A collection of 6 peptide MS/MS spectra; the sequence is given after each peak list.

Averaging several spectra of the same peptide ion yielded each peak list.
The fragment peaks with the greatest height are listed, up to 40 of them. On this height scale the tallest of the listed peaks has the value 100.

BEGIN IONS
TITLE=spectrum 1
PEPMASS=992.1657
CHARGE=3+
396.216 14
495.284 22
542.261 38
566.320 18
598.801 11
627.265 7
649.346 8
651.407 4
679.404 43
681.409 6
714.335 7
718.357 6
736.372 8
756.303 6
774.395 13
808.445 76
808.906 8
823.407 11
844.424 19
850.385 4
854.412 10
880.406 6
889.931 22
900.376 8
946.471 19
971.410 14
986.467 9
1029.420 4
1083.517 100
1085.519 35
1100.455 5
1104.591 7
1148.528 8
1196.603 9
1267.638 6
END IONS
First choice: AGAPVVALEPAQQSDLC(+57.02)ALPYSSGTTGVSK
Match probability: 90%
Ions assigned:
649.35: y7
736.37: y8
823.41: y9
986.47: y10
1083.52: y11
542.26: y11++
1196.60: y12
598.80: y12++
1267.64: y13
714.34: y14++
1148.53: y22++
396.22: b5
495.28: b6
566.32: b7
679.40: b8
808.45: b9
1104.59: b12
718.36: y8-H2O
651.41: a8
627.27: int(PAQQSD)

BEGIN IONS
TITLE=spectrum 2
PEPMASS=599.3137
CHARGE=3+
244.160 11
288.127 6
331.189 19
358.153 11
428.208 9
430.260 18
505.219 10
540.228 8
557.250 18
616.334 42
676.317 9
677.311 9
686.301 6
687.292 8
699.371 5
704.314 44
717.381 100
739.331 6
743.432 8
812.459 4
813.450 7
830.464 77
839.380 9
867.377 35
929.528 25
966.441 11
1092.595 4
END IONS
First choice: AQVEEFYVITWVSPK
Match probability: 99%
Ions assigned:
244.16: y2
331.19: y3
430.26: y4
616.33: y5
717.38: y6
830.46: y7
929.53: y8
1092.60: y9
428.21: b4
557.25: b5
704.31: b6
867.38: b7
966.44: b8
699.37: y6-H2O
812.46: y7-H2O
540.23: b5-NH3
686.30: b6-H2O
687.29: b6-NH3
676.32: a6
839.38: a7
288.13: int(TW)
358.15: int(VEE)
505.22: int(VEEF)

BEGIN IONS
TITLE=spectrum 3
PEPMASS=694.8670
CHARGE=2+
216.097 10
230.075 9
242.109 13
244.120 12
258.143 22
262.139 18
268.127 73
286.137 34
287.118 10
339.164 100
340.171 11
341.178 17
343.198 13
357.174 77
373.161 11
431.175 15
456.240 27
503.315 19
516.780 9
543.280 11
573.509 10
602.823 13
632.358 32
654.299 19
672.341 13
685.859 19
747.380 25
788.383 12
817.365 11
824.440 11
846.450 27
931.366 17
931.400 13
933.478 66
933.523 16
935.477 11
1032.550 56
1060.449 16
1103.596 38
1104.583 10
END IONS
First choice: (+42.01)-AATAVSVDEKLDK
Match probability: 99%
Ions assigned:
262.14: y2
503.32: y4
632.36: y5
747.38: y6
846.45: y7
933.48: y8
1032.55: y9
516.78: y9++
1103.60: y10
602.82: y11++
286.14: b3
357.17: b4
456.24: b5
543.28: b6
268.13: b3-H2O
339.16: b4-H2O
258.14: a3
685.86: parent-H2O++
343.20: int(ATAV)
431.18: int(SVDE)
340.17: b4-H2O 13C
1104.58: y10 13C

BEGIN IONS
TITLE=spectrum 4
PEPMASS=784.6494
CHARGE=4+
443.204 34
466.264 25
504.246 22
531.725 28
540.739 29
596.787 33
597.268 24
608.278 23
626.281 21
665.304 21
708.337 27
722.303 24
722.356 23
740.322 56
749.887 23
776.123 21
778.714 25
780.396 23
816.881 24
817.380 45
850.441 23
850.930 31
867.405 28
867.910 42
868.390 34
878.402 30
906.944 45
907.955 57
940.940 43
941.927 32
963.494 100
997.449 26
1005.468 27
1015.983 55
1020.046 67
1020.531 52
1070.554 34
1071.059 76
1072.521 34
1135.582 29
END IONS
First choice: AQHTSTNQQTLLDAQLQLWHHAFGYVK
Match probability: 90%
Ions assigned:
466.26: y4
749.89: y12++
906.94: y15++
963.49: y16++
1020.05: y17++
1070.55: y18++
626.28: b6
740.32: b7
868.39: b8
608.28: b6-H2O
722.30: b7-H2O
540.74: b10-NH3++
596.79: b11-H2O++
597.27: b11-NH3++
867.41: b16-NH3++
780.40: parent-NH3++++
867.91: b16-NH3++ 13C
1020.53: y17++ 13C
1071.06: y18++ 13C

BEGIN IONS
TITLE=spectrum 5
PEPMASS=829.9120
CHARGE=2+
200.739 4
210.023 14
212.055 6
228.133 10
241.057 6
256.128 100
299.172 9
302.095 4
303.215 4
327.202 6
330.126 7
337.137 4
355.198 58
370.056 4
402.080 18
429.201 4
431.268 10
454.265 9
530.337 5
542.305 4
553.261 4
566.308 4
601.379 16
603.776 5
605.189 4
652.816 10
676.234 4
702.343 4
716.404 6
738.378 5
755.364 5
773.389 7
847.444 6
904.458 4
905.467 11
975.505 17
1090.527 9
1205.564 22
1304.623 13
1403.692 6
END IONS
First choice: (+42.01)-AAAVVDDAGMDAVQKR
Match probability: 99%
Ions assigned:
303.22: y2
431.27: y3
530.34: y4
601.38: y5
716.40: y6
847.44: y7
904.46: y8
975.51: y9
1090.53: y10
1205.56: y11
1304.62: y12
652.82: y12++
1403.69: y13
702.34: y13++
773.39: y15++
256.13: b3
355.20: b4
454.27: b5
755.36: b8
228.13: a3
327.20: a4
299.17: int(AVQ)
302.10: int(DDA)
330.13: int(VDD)
429.20: int(VVDD)

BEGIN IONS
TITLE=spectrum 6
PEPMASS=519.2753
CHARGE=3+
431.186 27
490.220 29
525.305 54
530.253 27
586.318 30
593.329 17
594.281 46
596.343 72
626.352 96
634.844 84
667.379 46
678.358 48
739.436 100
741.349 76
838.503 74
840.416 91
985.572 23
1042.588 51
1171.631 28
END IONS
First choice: AESPEGFVLTHIQK
Match probability: 99%
Ions assigned:
525.31: y4
626.35: y5
739.44: y6
838.50: y7
985.57: y8
1042.59: y9
1171.63: y10
586.32: y10++
634.84: y11++
678.36: y12++
431.19: int(PEGF)
530.25: int(PEGFV)

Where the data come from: The material is from Zea mays. Precursor fragmentation: CID.